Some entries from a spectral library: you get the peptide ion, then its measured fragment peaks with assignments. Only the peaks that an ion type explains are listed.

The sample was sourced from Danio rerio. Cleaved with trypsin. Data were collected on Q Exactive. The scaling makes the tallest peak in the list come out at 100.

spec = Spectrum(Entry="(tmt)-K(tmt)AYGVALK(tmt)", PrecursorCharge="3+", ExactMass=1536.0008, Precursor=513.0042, peak_mz=np.array([136.076,230.170,294.217,329.736,376.276,411.268,439.778,489.313,489.360,524.832,560.397,587.428,658.464,716.486,878.550,949.623,950.586,977.619,1048.652]), rel=np.array([22,100,8,8,33,10,23,16,16,15,19,10,5,10,9,7,7,8,5]), label=["Imm-Y","tag ion","b1²⁺","b2²⁺","y1","b3²⁺","b4²⁺","b5²⁺","y2","b6²⁺","y3","b1","b2","y5","b4","a5","y7","b5","b6"])
Conf.: 0.99

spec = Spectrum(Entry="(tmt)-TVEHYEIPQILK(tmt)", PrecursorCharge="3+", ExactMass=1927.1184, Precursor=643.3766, peak_mz=np.array([110.072,136.076,226.119,230.170,331.218,348.697,376.276,430.230,430.288,489.360,494.754,531.336,559.330,602.444,668.394,696.388,713.478,730.507,827.553,859.451,988.493]), rel=np.array([98,57,27,87,7,54,73,7,17,40,14,8,100,27,17,62,6,6,33,6,14]), label=["Imm-H","Imm-Y","internal PQ","tag ion","b1","b4²⁺","y1","b5²⁺","b2","y2","b6²⁺","a3","b3","y3","a4","b4","y4-NH3","y4","y5","b5","b6"])
Conf.: 0.99

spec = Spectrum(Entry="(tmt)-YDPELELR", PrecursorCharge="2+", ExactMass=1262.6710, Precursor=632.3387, peak_mz=np.array([175.119,230.171,288.204,393.236,508.264,734.356,756.425,976.486]), rel=np.array([65,78,61,12,63,31,100,13]), label=["y1","tag ion","y2","b1","b2","b4","y6","b6"])
Conf.: 0.99